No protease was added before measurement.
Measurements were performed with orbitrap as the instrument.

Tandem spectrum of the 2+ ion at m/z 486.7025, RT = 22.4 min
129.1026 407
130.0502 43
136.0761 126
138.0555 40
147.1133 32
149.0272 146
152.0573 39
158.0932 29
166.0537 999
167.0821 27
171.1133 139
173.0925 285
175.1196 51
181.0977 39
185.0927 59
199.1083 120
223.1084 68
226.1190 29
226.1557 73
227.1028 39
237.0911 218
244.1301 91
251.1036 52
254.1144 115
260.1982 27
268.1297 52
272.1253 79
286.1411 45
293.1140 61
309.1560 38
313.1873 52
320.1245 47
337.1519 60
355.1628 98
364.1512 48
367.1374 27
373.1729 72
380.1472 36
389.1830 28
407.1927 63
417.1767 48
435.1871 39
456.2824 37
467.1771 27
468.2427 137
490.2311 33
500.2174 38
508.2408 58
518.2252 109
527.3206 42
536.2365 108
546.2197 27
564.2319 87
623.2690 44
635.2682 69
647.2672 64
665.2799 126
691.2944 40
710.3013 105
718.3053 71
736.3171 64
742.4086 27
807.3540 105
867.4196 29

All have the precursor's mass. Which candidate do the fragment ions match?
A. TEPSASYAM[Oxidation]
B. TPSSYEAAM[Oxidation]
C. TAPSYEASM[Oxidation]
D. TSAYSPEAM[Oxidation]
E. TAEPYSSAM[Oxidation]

TPSSYEAAM[Oxidation], candidate B.

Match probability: 99%
Explained peaks: [(136.08, "Y immonium"), (166.05, "y1"), (167.08, "internal PS-H2O"), (171.11, "a2"), (173.09, "y2-CH4SO"), (181.10, "b2-H2O"), (185.09, "internal PS"), (199.11, "b2"), (223.11, "internal SY-CO"), (237.09, "y2"), (244.13, "y3-CH4SO"), (251.10, "internal SY"), (254.11, "internal PSS-H2O"), (268.13, "b3-H2O"), (272.13, "internal PSS"), (286.14, "b3"), (293.11, "internal YE"), (355.16, "b4-H2O"), (364.15, "internal YEA"), (373.17, "b4"), (380.15, "internal SYE"), (435.19, "internal PSSY"), (467.18, "internal SSYE"), (508.24, "a5"), (518.23, "b5-H2O"), (536.24, "b5"), (564.23, "internal PSSYE"), (623.27, "y6-CH4SO"), (635.27, "internal PSSYEA"), (647.27, "b6-H2O"), (665.28, "b6"), (710.30, "y7-CH4SO"), (718.31, "b7-H2O"), (736.32, "b7"), (807.35, "b8")]